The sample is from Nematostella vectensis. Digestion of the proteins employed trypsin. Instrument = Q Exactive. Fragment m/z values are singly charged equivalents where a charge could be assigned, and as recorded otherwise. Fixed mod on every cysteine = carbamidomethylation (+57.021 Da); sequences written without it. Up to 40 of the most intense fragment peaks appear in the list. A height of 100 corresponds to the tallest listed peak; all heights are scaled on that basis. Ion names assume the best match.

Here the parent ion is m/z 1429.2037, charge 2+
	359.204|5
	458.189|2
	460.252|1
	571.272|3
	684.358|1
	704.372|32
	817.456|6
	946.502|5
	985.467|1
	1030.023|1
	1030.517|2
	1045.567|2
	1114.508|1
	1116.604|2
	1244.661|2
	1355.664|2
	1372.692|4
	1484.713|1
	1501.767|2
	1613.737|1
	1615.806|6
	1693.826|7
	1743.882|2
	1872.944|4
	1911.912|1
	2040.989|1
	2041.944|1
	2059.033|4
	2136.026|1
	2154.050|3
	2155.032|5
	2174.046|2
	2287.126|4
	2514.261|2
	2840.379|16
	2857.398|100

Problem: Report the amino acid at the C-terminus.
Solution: Arginine, i.e. R.

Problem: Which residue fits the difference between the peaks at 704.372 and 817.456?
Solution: The residue mass of leucine or isoleucine (L/I) is 113.084, which matches the gap of 113.084.

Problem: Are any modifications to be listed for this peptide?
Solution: The answer is no.

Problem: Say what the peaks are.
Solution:
- 359.204: y3 +PSR
- 460.252: y4 +T
- 704.372: y6 +PF
- 817.456: y7 +I
- 946.502: y8 +E
- 1045.567: y9 +V
- 1116.604: y10 +A
- 1244.661: y11 +Q
- 1501.767: y13 +QE
- 1615.806: y14 +N
- 1743.882: y15 +K
- 1872.944: y16 +E
- 2059.033: y17 +W
- 1030.023: y17^2
- 2174.046: y18 +D
- 2287.126: y19 +L
- 2514.261: y21 +NI
- 458.189: b4
- 571.272: b5 +I
- 684.358: b6 +L
- 985.467: b8 +DW
- 1114.508: b9 +E
- 1484.713: b12 +KNQ
- 1613.737: b13 +E
- 1911.912: b16 +QAV
- 2154.050: b18 +EI
- 2136.026: b18-18
- 2857.398: prec
- 1030.517: y17^2 isotope

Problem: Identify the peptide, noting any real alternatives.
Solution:
1. DVENILDWEKNQEQAVEIPFTPSR: 99%